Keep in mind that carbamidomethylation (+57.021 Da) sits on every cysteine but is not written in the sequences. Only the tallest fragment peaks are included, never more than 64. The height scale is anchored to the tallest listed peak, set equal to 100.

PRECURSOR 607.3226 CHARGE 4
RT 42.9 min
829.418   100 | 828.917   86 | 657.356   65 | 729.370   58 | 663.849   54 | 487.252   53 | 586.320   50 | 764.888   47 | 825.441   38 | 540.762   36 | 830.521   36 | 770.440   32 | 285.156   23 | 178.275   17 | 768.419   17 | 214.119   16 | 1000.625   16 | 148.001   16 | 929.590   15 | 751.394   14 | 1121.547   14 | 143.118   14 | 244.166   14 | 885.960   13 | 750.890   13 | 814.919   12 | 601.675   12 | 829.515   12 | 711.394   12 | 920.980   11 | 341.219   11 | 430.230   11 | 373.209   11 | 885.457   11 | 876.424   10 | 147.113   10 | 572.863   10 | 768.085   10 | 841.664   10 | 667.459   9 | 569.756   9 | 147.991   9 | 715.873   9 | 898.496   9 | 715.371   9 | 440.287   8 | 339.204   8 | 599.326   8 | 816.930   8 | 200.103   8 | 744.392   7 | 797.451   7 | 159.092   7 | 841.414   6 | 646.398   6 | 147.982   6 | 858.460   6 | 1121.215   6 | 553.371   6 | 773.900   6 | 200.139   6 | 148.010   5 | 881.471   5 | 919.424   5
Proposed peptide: AEVRPRGNLFGEMAQLAVGGPEK
Estimated confidence: confident
Modified residues: none | Molecular formula: C105H172N32O32S | Calculated monoisotopic mass: 2425.2536 Da | Error: +3.2 ppm | Bond coverage: 12 of 22 | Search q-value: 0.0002 | Organism: Homo sapiens
Fragment matches:
ion	m/z
y1	147.113
internal-AQ	200.103
internal-VGG	214.119
internal-GNL	285.156
internal-LAVG	341.219
y3	373.209
y4	430.230
y5	487.252
y6	586.320
b11 2+	599.326
y7	657.356
b12 2+	663.849
b13 2+	729.370
b14 2+	764.888
y8	770.440
y15 2+	773.900
b15 2+	828.917
b15 2+ M+1	829.418
y9-NH3	881.471
b16 2+	885.457
b16 2+ M+1	885.960
y9	898.496
b17 2+	920.980

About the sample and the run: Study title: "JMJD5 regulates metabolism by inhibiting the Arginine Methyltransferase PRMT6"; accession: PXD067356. Species listed for the study: Homo sapiens and Mus musculus. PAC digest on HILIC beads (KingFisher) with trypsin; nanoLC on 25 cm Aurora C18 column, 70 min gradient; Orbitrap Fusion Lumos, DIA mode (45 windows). The sample: genotype: JMJD5 wild type. The digesting enzyme was trypsin. Measured on Orbitrap Fusion Lumos (HCD).